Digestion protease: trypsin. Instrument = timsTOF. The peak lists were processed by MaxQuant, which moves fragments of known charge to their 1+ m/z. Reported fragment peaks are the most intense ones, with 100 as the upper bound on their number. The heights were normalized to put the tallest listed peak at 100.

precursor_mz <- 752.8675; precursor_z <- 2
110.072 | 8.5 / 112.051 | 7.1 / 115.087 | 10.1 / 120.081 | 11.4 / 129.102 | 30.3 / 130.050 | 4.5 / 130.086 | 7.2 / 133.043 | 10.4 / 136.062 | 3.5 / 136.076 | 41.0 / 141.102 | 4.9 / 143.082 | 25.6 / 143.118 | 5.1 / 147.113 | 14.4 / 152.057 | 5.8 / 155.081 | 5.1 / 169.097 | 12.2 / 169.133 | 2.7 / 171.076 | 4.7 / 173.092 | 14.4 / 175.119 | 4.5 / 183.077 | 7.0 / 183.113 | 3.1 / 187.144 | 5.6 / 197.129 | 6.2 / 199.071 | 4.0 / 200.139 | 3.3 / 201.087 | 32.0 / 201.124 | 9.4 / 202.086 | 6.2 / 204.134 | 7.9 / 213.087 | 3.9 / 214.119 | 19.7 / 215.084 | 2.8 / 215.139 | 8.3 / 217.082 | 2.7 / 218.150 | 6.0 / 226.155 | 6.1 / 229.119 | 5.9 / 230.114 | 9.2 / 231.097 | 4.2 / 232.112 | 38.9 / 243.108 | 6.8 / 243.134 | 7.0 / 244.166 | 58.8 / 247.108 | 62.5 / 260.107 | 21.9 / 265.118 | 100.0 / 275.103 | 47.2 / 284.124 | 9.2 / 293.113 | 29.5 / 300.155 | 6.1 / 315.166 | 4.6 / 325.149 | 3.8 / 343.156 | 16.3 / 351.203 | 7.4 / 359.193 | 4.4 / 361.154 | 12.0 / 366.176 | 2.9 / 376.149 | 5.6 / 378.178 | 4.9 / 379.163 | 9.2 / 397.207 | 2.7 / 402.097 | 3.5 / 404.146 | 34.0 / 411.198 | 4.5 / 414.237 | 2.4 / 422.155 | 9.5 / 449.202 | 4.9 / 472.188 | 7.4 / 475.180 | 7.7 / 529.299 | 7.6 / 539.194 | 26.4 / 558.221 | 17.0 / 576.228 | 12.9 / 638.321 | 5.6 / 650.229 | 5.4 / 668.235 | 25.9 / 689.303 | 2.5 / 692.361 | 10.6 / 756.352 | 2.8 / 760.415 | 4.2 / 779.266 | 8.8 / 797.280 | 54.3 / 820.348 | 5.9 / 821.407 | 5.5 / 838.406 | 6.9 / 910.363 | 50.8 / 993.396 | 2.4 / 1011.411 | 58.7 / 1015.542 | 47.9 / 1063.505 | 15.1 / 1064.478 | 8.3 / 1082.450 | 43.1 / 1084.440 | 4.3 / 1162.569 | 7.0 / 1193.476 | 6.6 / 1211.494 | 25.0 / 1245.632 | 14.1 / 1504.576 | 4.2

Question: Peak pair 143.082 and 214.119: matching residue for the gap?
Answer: Observed 71.037, residue mass 71.037, matched to alanine (A).

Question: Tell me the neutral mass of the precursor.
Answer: A neutral mass of 1503.720 Da follows from (m/z − 1.00728) × 2.

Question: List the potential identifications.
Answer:
#1 AAAEVNQEYGLDPK [almost certain, 99%]

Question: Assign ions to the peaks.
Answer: 147.113 y1, 244.166 y2, 359.193 y3, 529.299 y5, 692.361 y6, 821.407 y7, 1063.505 y9, 1162.569 y10, 143.082 b2, 214.119 b3, 129.102 y1-H2O, 130.086 y1-NH3, 226.155 y2-H2O, 325.149 b4-H2O, 115.087 a2, 136.076 imm. Y

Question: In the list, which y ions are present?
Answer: y1, y2, y3, y5, y6, y7, y9 and y10.